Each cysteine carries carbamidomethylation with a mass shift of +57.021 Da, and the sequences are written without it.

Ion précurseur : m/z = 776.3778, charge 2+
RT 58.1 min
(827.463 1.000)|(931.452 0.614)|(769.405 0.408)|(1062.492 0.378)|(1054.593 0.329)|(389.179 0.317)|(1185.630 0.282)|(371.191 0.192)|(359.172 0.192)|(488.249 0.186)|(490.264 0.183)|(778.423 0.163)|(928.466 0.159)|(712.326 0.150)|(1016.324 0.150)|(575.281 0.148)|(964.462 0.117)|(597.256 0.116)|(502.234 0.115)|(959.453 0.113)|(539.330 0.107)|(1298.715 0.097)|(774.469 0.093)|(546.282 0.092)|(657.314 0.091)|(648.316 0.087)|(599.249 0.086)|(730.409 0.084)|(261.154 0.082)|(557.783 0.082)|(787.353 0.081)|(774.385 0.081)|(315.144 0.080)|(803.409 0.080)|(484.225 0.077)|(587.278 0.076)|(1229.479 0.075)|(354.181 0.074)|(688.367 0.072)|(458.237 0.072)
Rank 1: GFTAIMPWSAVDEK (confidence 90%)
Calculated mass: 1550.7439 Da
Intensity explained: 21%
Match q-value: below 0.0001
Measured neutral mass: 1550.741 Da
Order not fixed by the main ion series: G1-I5, P7-W8, S9-A10, V11-K14
Assignments: 359.17 [b4-H2O], 490.26 [b5], 648.32 [y6], 931.45 [y8], 1062.49 [b10]

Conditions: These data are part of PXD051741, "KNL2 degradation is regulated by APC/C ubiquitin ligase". Material from Arabidopsis thaliana was analysed. Sample details: extract: IgG bead affinity purification, in-gel tryptic digest. Protease: trypsin. Instrument | maXis.